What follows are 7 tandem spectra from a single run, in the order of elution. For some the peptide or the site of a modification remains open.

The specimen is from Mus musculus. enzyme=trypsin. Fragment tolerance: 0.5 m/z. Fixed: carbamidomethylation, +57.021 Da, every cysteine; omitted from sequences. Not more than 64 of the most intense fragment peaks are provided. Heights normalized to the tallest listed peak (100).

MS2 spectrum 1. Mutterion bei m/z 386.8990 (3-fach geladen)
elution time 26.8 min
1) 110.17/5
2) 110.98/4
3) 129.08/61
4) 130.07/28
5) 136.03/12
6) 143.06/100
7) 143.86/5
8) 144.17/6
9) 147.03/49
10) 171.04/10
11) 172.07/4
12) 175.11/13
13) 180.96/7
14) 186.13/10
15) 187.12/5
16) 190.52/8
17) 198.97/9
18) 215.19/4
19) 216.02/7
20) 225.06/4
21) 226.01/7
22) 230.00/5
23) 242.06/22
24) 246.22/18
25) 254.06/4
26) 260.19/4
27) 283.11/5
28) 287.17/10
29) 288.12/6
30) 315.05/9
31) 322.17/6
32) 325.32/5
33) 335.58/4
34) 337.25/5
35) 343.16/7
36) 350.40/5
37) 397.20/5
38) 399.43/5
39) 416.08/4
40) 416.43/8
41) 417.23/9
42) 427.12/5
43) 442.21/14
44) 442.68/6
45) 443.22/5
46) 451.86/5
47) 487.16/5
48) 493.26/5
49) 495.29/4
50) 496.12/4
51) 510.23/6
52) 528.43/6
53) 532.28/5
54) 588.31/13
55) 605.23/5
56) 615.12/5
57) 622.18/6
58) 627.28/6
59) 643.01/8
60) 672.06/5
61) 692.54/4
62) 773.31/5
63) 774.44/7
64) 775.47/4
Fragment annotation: y1-H2O at 129.08 | a2 at 143.06 | y1 at 147.03 | b2 at 171.04 | y2 at 246.22 | y9-H2O(2+) at 442.21 | y6 at 588.31
Likeliest peptide: AVSQGKTAGLVK, 99%
Modified residues: none; Formula: C50H91N15O16; Explained intensity: 41%; Cleavages seen: 4 of 11; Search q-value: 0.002

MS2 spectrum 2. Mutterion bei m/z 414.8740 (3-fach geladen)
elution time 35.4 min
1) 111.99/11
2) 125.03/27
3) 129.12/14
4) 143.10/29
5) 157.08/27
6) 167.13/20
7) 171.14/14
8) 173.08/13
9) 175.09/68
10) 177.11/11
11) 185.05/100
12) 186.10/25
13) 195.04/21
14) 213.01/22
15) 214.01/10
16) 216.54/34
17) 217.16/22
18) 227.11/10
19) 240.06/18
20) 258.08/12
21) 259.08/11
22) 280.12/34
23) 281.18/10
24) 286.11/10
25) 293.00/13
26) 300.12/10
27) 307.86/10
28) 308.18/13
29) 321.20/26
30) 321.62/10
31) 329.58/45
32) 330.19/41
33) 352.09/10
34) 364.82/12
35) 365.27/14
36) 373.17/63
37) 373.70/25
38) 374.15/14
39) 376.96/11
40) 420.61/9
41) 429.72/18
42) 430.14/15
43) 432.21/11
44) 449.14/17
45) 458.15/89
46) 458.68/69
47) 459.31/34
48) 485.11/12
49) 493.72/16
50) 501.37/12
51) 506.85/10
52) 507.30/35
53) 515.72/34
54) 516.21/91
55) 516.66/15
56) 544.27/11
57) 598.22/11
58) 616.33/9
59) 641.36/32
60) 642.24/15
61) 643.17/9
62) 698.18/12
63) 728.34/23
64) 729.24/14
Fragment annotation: y1-H2O at 157.08 | a2 at 173.08 | y1 at 175.09 | b3-H2O at 240.06 | b3 at 258.08 | y2-H2O at 286.11 | y6(2+) at 365.27 | y3 at 432.21 | y5 at 616.33
Likeliest peptide: AEGQQLSPQER, 75%; alternatively QEPAAEGQEKR, 25%

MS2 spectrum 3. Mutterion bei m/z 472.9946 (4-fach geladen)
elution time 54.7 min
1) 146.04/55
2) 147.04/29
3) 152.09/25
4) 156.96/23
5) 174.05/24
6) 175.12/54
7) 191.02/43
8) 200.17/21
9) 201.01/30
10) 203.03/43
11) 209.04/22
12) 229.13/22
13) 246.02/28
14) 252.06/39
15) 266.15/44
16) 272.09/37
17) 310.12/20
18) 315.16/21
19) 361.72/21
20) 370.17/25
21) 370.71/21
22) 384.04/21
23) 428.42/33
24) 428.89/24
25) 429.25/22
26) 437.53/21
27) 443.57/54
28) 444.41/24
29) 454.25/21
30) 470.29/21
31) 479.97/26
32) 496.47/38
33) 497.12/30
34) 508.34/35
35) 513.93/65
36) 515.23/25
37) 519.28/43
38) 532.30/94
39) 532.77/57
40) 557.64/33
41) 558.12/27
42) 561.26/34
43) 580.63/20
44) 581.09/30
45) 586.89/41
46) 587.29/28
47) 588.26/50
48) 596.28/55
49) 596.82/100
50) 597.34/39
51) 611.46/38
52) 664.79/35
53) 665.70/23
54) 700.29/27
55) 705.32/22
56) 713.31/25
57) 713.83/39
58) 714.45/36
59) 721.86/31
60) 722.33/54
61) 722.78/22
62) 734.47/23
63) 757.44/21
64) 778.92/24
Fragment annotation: y1 at 175.12 | a2 at 191.02 | y2 at 272.09 | y3 at 428.42 | y8(2+) at 497.12 | y4 at 515.23 | y9(2+) at 532.30 | b5 at 561.26 | y15(3+) at 586.89 | y10(2+) at 596.82 | y11(2+) at 664.79 | y12(2+) at 721.86 | y13(2+) at 778.92
Likeliest peptide: MSDLNHQAHNLLSRPR, 99%
Modified residues: none; Formula: C78H129N29O24S; Explained intensity: 27%; Cleavages seen: 11 of 15; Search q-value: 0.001

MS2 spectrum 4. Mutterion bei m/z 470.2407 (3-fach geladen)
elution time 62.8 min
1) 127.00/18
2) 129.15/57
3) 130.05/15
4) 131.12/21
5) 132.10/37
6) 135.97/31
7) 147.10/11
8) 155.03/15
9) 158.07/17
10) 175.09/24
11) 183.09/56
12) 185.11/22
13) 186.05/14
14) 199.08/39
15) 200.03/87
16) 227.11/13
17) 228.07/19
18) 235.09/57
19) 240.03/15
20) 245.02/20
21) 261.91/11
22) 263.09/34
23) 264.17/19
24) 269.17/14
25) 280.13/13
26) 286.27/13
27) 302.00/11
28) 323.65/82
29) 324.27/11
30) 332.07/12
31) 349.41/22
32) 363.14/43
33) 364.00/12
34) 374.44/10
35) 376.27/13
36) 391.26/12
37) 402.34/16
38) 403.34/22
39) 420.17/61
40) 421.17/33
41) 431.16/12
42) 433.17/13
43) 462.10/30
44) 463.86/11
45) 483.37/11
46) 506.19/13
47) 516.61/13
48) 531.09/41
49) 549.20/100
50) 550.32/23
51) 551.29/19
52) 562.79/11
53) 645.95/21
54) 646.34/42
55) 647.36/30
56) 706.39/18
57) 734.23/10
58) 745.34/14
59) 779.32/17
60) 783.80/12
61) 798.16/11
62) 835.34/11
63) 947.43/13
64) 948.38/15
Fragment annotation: imm(Y) at 135.97 | y1-NH3 at 158.07 | y1 at 175.09 | b2 at 200.03 | y6(2+) at 323.65 | y3-NH3 at 332.07 | b3 at 363.14 | b3 isotope at 364.00 | y4 at 420.17 | b8(2+) at 431.16 | b4 at 462.10 | b10(2+) at 531.09 | y5 at 549.20 | y5 isotope at 550.32 | y6 at 646.34 | b7-H2O at 745.34 | y9 at 947.43
Likeliest peptide: AQYVLTSPEASSR, 99%
Modified residues: none; Formula: C60H97N17O22; Explained intensity: 41%; Cleavages seen: 8 of 12; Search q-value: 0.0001

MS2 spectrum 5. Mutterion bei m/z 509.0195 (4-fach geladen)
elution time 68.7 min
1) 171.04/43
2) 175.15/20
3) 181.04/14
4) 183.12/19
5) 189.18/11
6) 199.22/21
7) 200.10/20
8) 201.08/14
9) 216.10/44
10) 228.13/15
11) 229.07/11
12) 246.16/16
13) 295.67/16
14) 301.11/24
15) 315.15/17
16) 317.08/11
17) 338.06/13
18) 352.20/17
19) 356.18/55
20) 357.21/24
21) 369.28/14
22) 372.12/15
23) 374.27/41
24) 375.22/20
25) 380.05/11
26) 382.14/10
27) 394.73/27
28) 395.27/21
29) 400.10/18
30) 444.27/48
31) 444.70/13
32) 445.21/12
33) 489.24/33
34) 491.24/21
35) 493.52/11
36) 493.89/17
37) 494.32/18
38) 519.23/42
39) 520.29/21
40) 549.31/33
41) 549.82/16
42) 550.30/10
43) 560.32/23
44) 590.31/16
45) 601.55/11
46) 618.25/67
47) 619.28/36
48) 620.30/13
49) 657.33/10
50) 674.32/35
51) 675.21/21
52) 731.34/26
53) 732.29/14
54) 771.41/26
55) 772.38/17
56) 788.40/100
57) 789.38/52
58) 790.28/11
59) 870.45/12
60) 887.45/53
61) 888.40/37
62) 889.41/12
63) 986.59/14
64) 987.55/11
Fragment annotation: y1 at 175.15 | y2-H2O at 228.13 | y2 at 246.16 | b3 at 356.18 | y3 at 374.27 | y7(2+) at 394.73 | y8(2+) at 444.27 | y4 at 489.24 | a4 at 491.24 | y9(2+) at 493.89 | b4 at 519.23 | y5 at 560.32 | a5 at 590.31 | y11(2+) at 601.55 | b5 at 618.25 | b5 isotope at 619.28 | y6-NH3 at 657.33 | y6 at 674.32 | b6 at 731.34 | b6 isotope at 732.29 | y7 at 788.40 | y7 isotope at 789.38 | y8-NH3 at 870.45 | y8 at 887.45 | y8 isotope at 888.40 | y9 at 986.59
Likeliest peptide: FAHYVITSQVVNNADKAR, 99%
Modified residues: none; Formula: C90H141N27O27; Explained intensity: 56%; Cleavages seen: 14 of 17; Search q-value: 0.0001

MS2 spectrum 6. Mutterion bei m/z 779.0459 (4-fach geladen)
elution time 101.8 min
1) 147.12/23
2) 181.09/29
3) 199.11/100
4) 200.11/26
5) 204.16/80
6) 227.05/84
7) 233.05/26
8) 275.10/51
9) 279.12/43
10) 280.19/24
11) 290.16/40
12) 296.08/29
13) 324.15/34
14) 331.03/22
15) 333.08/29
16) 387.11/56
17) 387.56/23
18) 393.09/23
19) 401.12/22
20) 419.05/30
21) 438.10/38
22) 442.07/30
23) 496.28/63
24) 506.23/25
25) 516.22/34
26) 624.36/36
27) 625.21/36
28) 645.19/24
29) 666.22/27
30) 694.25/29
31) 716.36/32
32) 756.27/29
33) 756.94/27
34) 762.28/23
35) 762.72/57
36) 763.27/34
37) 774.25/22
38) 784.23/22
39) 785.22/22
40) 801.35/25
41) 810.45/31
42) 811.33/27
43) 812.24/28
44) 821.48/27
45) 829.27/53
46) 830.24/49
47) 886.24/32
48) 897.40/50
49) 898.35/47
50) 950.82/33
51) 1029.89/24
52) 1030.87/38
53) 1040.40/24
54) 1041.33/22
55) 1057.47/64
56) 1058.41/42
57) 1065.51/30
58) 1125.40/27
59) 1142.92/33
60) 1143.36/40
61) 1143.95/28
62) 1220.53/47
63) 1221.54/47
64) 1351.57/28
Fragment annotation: y1 at 147.12 | y2 at 204.16 | b2 at 279.12 | y3 at 333.08 | b3 at 442.07 | y4 at 496.28 | y5 at 624.36 | b5 at 716.36 | y12(2+) at 756.27 | y18(3+) at 762.28 | a6 at 801.35 | y7 at 810.45 | b6 at 829.27 | y8 at 897.40 | y16(2+) at 1029.89 | y9-NH3 at 1040.40 | y9 at 1057.47 | y9 isotope at 1058.41 | y18(2+) at 1142.92 | y10 at 1220.53 | y11 at 1351.57
Likeliest peptide: YDYCNIPECEEECMYCSGEKYEGK, 99%
Modified residues: only the fixed ones; Formula: C129H185N31O49S5; Explained intensity: 35%; Cleavages seen: 16 of 23; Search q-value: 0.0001

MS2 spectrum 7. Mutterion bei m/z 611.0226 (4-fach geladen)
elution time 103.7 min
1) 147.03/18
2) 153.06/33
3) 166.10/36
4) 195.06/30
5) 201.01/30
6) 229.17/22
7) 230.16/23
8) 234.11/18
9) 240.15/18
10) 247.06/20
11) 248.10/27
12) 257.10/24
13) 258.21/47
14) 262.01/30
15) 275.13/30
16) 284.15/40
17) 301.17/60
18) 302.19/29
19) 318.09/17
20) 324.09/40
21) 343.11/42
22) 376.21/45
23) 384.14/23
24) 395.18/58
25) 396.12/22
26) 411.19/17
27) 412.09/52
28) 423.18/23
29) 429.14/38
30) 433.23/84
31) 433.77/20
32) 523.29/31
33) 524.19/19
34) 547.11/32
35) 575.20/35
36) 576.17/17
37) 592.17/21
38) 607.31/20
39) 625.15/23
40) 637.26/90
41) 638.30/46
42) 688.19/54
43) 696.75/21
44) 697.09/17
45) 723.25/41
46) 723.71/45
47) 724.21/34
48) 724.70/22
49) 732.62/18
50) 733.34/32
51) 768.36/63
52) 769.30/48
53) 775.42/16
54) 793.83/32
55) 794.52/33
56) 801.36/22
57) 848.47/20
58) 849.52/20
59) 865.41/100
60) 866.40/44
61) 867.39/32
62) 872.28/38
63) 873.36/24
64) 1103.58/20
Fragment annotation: y1 at 147.03 | y2 at 275.13 | b3 at 301.17 | y3 at 376.21 | b4-H2O at 411.19 | b4-NH3 at 412.09 | b4 at 429.14 | y4 at 523.29 | b5-NH3 at 575.20 | b5-NH3 isotope at 576.17 | b5 at 592.17 | y5 at 637.26 | y5 isotope at 638.30 | b12(2+) at 696.75 | b13(2+) at 732.62 | y6 at 768.36 | y7-NH3 at 848.47 | y7 at 865.41 | y7 isotope at 866.40
Likeliest peptide: QGDQYSCMVGHEALPMNFTQK, 99%
Modified residues: only the fixed ones; Formula: C103H157N29O34S3; Explained intensity: 36%; Cleavages seen: 12 of 20; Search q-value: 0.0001